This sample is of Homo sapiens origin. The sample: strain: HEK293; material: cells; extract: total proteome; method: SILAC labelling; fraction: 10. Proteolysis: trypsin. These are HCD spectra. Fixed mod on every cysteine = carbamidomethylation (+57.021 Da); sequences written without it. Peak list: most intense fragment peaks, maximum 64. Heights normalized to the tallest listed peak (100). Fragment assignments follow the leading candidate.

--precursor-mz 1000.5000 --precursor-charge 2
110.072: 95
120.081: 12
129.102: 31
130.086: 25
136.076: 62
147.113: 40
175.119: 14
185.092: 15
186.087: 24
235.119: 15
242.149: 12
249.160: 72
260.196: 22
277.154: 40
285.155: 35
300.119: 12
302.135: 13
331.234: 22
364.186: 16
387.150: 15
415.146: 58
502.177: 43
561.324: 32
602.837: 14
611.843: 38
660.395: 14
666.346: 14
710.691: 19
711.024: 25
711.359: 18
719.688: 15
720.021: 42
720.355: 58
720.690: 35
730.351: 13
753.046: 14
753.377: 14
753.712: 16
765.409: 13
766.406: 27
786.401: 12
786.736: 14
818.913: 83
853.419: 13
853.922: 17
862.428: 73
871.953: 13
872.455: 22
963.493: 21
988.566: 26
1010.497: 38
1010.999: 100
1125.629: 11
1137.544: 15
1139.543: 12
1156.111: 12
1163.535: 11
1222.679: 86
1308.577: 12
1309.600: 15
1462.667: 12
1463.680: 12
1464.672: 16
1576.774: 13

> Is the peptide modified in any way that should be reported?
No.

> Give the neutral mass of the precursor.
Take the m/z, subtract 1.00728, multiply what remains by 2, and you get 1998.985 Da.

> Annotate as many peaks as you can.
110.07: H immonium
129.10: y1-H2O
130.09: y1-NH3
136.08: Y immonium
147.11: y1
185.09: SP internal
235.12: PH internal
249.16: a2
260.20: y2
277.15: b2
300.12: PSD internal
302.14: TEA internal
331.23: y3
364.19: b3
387.15: SPSD internal
415.15: PSDD internal
561.32: y5
602.84: y11-H2O(2+)
611.84: y11(2+)
660.40: y6
818.91: y15(2+)
853.42: y16-H2O(2+)
853.92: y16-NH3(2+)
862.43: y16(2+)
988.57: y9
1125.63: y10
1222.68: y11

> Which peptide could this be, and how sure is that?
YISPSDDPHTNLVTEAIK
Confidence: 99%

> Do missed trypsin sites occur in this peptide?
None present.